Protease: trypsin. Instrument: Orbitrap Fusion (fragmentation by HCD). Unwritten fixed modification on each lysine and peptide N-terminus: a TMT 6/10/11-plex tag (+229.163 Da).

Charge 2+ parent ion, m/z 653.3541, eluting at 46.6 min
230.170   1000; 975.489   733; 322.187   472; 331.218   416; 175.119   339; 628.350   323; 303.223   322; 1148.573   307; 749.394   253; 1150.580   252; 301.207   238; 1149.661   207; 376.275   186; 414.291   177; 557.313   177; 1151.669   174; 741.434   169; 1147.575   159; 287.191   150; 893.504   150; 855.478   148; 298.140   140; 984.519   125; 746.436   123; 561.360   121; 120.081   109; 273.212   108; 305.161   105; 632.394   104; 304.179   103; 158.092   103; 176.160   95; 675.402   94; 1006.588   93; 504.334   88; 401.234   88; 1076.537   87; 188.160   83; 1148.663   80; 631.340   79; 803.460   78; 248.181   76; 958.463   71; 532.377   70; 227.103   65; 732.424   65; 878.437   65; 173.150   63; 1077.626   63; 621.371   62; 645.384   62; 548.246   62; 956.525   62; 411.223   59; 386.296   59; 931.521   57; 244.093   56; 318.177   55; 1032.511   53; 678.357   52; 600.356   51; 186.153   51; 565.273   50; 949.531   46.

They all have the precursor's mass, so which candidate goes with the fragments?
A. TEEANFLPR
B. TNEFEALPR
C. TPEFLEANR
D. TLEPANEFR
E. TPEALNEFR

It is E, TPEALNEFR.

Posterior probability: 99%
Fragment ions: immonium F 120.081 | y1-NH3 158.092 | y1 175.119 | internal-PE 227.103 | tag ion 230.170 | internal-NE 244.093 | internal-PEA 298.140 | a1 303.223 | y2-H2O 304.179 | y2-NH3 305.161 | y2 322.187 | b1 331.218 | internal-PEAL 411.223 | y4-NH3 548.246 | b3 557.313 | y4 565.273 | a4 600.356 | b4 628.350 | y5 678.357 | b5 741.434 | y6 749.394 | b6 855.478 | y7 878.437 | a7 956.525 | y8-NH3 958.463 | y8 975.489 | b7 984.519
Another precursor seems to contribute: ALFNGAQK, charge 2, m/z 653.90; its peaks: y1 376.275 | b2 414.291 | y2 504.334 | b3 561.360 | y4 632.394 | b4 675.402 | b5 732.424 | y5 746.436 | b6 803.460 | y6 893.504 | b7 931.521 | y7 1006.588